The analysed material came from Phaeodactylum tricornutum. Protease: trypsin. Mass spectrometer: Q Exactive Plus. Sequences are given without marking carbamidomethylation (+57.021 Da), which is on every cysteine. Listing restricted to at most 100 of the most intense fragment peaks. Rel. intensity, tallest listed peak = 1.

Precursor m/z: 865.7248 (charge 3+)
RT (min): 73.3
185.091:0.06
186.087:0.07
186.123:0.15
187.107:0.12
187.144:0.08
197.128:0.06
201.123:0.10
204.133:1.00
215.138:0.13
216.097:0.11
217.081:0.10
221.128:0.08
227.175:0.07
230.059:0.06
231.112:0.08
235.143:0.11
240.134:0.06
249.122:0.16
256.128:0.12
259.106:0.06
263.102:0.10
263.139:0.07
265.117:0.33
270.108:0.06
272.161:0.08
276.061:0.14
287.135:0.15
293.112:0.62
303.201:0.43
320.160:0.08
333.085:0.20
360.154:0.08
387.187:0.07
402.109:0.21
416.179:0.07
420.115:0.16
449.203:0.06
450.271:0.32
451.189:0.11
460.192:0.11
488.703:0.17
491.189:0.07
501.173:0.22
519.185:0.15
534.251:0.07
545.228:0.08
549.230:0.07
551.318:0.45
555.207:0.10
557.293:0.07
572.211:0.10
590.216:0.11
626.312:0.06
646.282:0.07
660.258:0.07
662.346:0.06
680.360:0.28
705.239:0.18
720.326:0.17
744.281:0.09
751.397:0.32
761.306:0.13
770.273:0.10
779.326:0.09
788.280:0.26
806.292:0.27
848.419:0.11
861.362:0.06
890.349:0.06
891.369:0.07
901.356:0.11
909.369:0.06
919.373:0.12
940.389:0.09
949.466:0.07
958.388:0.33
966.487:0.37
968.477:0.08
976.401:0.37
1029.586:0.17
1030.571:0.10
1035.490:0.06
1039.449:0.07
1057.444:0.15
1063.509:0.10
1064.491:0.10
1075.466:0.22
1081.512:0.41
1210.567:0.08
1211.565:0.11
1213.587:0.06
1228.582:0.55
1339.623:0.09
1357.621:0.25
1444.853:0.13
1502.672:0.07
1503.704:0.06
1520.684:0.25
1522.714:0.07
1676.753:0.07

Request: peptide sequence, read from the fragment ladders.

The precursor ion at m/z 865.7248 carries charge 3+, so its neutral mass is 2594.153 Da.

y series, read from the C-terminus, starting from water plus a proton (19.018):
y2 204.133: +185.115 = a gap, perhaps G + K
y3 303.201: +99.068 = V
y4 450.271: +147.070 = F
y5 551.318: +101.047 = T
y6 680.360: +129.042 = E
y7 751.397: +71.037 = A
y9 966.487: +215.090 = a gap, perhaps N + T, or Q + S
y10 1081.512: +115.025 = D
y11 1228.582: +147.070 = F
y12 1357.621: +129.039 = E
y13 1520.684: +163.063 = Y
Remaining mass between the last y ion and MH+: 1074.48 = a gap that this step does not resolve

Start at 1.007 (a proton) and follow the b series from the N-terminus:
b2 276.061: +275.054 = a gap, perhaps C(+57.02) + D
b3 333.085: +57.024 = G
b4 420.115: +87.030 = S
b5 519.185: +99.070 = V
b6 590.216: +71.031 = A
b7 705.239: +115.023 = D
b8 806.292: +101.053 = T
b9 919.373: +113.081 = L/I
b10 976.401: +57.028 = G
b11 1075.466: +99.065 = V

Reading, N- to C-terminus: <275.054>GSVADTLGVYEFD<215.090>AETFV<185.115> (unresolved stretches are given as masses). L stands for leucine or isoleucine, which have the same mass.

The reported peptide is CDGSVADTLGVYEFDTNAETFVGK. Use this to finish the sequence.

- C(cam)D: calculated 275.058, observed 275.054
- TN: calculated 215.091, observed 215.090
- GK: calculated 185.116, observed 185.115
Total: 2594.148 Da calculated, 2594.153 Da from the precursor.

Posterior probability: 0.99
Assigned peaks: [(204.133, "y2"), (293.112, "internal YE"), (1228.582, "y11"), (551.318, "y5"), (303.201, "y3"), (1081.512, "y10"), (976.401, "b10"), (966.487, "y9"), (265.117, "internal YE-CO"), (958.388, "b10-H2O"), (751.397, "y7"), (450.271, "y4"), (680.360, "y6"), (806.292, "b8"), (788.280, "b8-H2O"), (1520.684, "y13"), (1357.621, "y12"), (1075.466, "b11"), (501.173, "b5-H2O"), (402.109, "b4-H2O"), (333.085, "b3"), (705.239, "b7"), (420.115, "b4"), (249.122, "internal TF"), (1057.444, "b11-H2O"), (519.185, "b5"), (186.123, "y2-H2O"), (287.135, "internal TNA"), (276.061, "b2"), (215.138, "internal TL"), (919.373, "b9"), (187.107, "y2-NH3"), (216.097, "internal TN"), (1211.565, "y11-NH3"), (590.216, "b6"), (901.356, "b9-H2O"), (848.419, "y8-NH3"), (235.143, "internal VY-CO"), (1064.491, "y10-NH3"), (263.102, "internal FD"), (1063.509, "y10-H2O"), (217.081, "internal DT"), (555.207, "internal YEFD"), (572.211, "b6-H2O"), (1339.623, "y12-H2O"), (272.161, "internal TLG"), (320.160, "internal GVY"), (231.112, "internal TF-H2O"), (221.128, "internal TF-CO"), (187.144, "internal TL-CO"), (1210.567, "y11-H2O"), (387.187, "internal VADT"), (491.189, "a5"), (416.179, "internal TNAE"), (186.087, "internal NA"), (1676.753, "y15"), (1502.672, "y13-H2O"), (949.466, "y9-NH3"), (263.139, "internal VY"), (662.346, "y6-H2O"), (197.128, "internal TL-H2O"), (449.203, "internal GVYE")]